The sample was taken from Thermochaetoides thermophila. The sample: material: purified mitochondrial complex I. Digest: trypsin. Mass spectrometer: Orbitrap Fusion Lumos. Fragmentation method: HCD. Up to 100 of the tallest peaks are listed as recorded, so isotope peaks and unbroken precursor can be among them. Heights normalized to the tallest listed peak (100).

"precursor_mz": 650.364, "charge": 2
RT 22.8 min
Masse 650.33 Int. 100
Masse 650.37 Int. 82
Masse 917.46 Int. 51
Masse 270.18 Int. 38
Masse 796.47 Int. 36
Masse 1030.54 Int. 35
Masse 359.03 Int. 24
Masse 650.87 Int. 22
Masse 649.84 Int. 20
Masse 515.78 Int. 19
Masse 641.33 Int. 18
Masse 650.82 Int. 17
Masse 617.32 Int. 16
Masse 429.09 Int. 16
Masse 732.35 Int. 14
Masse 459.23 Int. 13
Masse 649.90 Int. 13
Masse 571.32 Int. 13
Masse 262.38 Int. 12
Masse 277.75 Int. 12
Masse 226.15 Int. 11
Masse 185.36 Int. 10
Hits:
#1 GVILGKDGKPC[Carbamidomethyl]R (confidence 90%)
PTMs: carbamidomethylation on C11 | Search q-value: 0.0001 | Protein's organism: Chaetomium thermophilum | Measured neutral mass: 1298.713 Da | Residues whose order the peaks leave open: G1-I3, G5-K6, G8-R12
Peak annotations:
precursor²⁺: 650.37
y8: 917.46
b3: 270.18
y9: 1030.54
precursor²⁺+i: 650.87
y9²⁺: 515.78
y5: 617.32
y6: 732.35
y8²⁺: 459.23
int. KP: 226.15